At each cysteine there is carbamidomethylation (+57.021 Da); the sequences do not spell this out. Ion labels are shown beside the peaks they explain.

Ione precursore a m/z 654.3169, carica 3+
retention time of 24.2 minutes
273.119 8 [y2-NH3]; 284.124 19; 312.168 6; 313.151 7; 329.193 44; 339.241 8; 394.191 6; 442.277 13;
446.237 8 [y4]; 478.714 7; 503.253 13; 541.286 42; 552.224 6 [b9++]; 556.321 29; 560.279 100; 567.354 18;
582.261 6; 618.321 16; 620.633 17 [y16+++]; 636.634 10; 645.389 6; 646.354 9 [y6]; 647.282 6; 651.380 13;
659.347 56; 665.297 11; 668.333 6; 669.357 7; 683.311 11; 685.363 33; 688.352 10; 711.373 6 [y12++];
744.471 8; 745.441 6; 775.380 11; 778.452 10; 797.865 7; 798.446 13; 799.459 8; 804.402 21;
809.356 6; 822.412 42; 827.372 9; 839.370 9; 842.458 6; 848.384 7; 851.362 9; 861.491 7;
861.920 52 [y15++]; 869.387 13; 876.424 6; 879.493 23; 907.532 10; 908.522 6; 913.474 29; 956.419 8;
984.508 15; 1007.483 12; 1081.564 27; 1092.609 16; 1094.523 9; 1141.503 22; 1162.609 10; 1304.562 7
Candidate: THGDEERDYLVSLGVDR - 90%
Calculated monoisotopic mass: 1959.9286 Da | Precursor mass error: +0.1 ppm | Protein: Potassium efflux system family protein (MXAN_2260, Q1DA42) | Protein positions: 529-545 | Residues whose order the peaks leave open: G3-E5, E6-Y9, L10-V11, S12-L13, G14-R17
Probably co-isolated: DIKPIPGGTPADLENLPGR (3+, m/z 654.02): y3 329.193, y4 442.277, y5 556.321, b5 567.354, y6 685.363, b8 778.452, y7 798.446, b9 879.493, y8 913.474, y9 984.508, y10 1081.564, b12 1162.609

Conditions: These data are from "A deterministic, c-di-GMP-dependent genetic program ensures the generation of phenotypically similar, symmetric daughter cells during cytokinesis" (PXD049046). Sampled organism(s): Myxococcus xanthus. Sample details: material: cells; treatment: biotin 100 µM and cephalexin 35 µg/ml; time: 4 h; medium: 1% CTT liquid medium; extract: streptavidin enrichment of biotinylated proteins, on-bead tryptic digest. Proteins were subjected to digestion with trypsin. These are HCD spectra acquired on Orbitrap Exploris 480.